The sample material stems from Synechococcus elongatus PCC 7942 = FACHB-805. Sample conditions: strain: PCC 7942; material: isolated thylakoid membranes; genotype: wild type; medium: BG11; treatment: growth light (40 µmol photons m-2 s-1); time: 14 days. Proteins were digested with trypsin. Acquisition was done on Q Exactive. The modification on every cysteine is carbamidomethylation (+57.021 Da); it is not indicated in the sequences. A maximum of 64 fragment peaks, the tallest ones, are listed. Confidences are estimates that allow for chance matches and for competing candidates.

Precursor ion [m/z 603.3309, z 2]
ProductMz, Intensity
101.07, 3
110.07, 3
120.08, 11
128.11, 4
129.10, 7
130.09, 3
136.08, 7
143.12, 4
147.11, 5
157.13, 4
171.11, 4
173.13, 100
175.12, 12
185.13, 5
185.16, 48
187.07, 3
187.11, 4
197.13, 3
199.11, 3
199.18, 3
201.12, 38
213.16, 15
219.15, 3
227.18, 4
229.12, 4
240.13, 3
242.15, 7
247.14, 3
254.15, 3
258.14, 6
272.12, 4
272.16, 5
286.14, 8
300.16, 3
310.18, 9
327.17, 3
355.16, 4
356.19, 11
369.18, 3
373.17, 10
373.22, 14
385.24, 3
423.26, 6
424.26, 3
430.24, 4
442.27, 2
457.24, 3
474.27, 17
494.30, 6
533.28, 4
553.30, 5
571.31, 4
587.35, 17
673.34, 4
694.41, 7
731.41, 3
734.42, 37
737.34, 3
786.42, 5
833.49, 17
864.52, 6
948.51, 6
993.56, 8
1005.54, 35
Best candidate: SLGDVFLTPTR (prob. 99%)
Modified residues: none | Calculated monoisotopic mass: 1204.6452 Da | Precursor mass error: +1.7 ppm | Explained intensity: 62% | Bonds covered: 8 of 10 | Protein: Phosphoribosylformylglycinamidine cyclo-ligase (purM, Q31PY7) | Cleavage: one end was not made by the enzyme | Order not fixed by the main ion series: S1-L2, P9-T10
What each peak is: immonium F 120.08 | LG-CO internal 143.12 | LG internal 171.11 | a2 173.13 | y1 175.12 | TP internal 199.11 | b2 201.12 | VF-CO internal 219.15 | b3-H2O 240.13 | VF internal 247.14 | b3 258.14 | GDV internal 272.12 | LGD internal 286.14 | TPT internal 300.16 | b4-H2O 355.16 | y3-NH3 356.19 | b4 373.17 | y3 373.22 | y4-NH3 457.24 | y4 474.27 | y5 587.35 | y6 734.42 | y7 833.49 | y8 948.51 | y9 1005.54